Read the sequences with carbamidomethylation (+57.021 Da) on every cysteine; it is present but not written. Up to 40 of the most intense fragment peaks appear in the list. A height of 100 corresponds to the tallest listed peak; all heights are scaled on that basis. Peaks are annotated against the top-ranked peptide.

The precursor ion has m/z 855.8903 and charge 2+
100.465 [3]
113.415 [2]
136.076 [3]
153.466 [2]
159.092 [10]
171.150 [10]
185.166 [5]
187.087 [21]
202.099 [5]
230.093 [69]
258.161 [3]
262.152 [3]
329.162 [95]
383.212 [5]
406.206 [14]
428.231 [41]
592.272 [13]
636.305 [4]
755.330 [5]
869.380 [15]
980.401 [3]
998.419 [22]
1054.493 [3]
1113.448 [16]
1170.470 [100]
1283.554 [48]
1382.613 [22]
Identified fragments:
ion	m/z
imm(Y)	136.076
imm(W)	159.092
a(1)+	202.099
b(1)+	230.093
y(2)+	262.152
b(2)+	329.162
y(4)+	406.206
b(3)+	428.231
y(6)+	592.272
y(7)+	755.330
y(8)+	869.380
y(9)-H2O+	980.401
y(9)+	998.419
y(10)+	1113.448
y(11)+	1170.470
y(12)+	1283.554
y(13)+	1382.613
Interpretation: (carb)-WVVIGDENYGEGSSR 85% or another sequence or form 15%
Calculated monoisotopic mass: 1709.7645 Da
Bond coverage: 11 of 14
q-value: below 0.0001
Source protein: Aconitate hydratase, mitochondrial (Aco2, Q99KI0)
Protein's organism: Mus musculus
Observed mass: 1709.766 Da
Stretches of unproven order: G10-E11, G12-S13, S14-R15

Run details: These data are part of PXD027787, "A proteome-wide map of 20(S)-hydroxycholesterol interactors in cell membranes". Sample from Mus musculus. The peptides come from proteins digested with trypsin. Fragmentation mode: HCD.